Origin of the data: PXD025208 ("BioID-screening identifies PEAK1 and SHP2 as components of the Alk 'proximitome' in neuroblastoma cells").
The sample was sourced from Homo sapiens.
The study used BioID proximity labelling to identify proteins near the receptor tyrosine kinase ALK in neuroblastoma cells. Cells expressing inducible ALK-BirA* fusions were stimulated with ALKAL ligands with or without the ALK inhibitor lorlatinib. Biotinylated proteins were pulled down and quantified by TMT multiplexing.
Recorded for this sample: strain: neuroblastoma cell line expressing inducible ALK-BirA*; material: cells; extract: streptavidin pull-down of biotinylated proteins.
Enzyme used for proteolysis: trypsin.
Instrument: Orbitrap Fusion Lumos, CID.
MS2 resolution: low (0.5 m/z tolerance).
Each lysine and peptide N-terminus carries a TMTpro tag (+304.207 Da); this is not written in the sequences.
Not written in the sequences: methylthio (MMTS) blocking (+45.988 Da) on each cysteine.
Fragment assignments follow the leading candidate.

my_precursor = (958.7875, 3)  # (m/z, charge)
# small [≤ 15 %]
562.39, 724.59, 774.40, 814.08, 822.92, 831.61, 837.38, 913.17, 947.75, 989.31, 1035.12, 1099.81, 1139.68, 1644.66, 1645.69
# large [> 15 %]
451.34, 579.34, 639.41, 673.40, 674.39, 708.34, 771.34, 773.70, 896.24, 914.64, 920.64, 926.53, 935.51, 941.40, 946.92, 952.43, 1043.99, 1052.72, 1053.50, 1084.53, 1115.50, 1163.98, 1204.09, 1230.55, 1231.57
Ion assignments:
y1	451.34
y2-NH3	562.39
y2	579.34
b4-H3PO4	673.40
b4-H3PO4 isotope	674.39
y3	708.34
b12-H3PO4++	724.59
b4	771.34
b13-H3PO4++	774.40
b13-H2O++	814.08
b13++	822.92
b14-H3PO4++	831.61
y4	837.38
y13++	896.24
b15-H3PO4++	913.17
parent-H3PO4+++	926.53
y5-NH3	935.51
y5	952.43
b17-H3PO4++	1035.12
y16++	1052.72
b7	1084.53
b18-H3PO4++	1099.81
y6	1115.50
b18-H2O++	1139.68
b19-H3PO4++	1163.98
y7	1230.55
y7 isotope	1231.57
b13	1644.66
b13 isotope	1645.69
Ranking: {"S[+79.9663]LSVPTDSGTTDVDYDEEQK": "low", "SLS[+79.9663]VPTDSGTTDVDYDEEQK": "low"}
Positional isomers that this scan does not fully resolve.
Protein match: NHS-like protein 2 (NHSL2, Q5HYW2)
Position in protein: 498-517
Protein's organism: Homo sapiens
Measured neutral mass: 2873.341 Da